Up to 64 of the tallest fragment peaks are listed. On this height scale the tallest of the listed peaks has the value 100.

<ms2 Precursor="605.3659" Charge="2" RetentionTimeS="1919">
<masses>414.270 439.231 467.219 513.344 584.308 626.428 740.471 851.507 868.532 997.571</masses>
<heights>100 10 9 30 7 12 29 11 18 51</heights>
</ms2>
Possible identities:
* LVEQNIVPGIK (99%)
Monoisotopic mass: 1208.7129 Da | Precursor mass error: +3.6 ppm | Explained intensity: 93% | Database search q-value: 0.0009 | Observed mass: 1208.717 Da | Peptide ends: one end was not made by the enzyme | Order not shown by the fragments: L1-V2, P8-K11
Peak assignments: y_4 at 414.270 | y_9 at 997.571 | y_5 at 513.344 | y_7 at 740.471 | y_8 at 868.532 | y_6 at 626.428 | y_8-NH3 at 851.507 | b_5 at 584.308

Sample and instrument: The sample comes from Arabidopsis thaliana. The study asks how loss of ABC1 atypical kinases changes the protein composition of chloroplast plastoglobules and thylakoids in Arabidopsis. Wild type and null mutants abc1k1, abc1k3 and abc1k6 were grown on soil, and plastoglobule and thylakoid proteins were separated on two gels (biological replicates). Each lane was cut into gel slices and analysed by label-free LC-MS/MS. Sample conditions: strain: Col-0; time: 2.5 weeks growth; medium: soil, 16 hour photoperiod. Cleavage enzyme: trypsin. Instrument for these spectra: Q Exactive.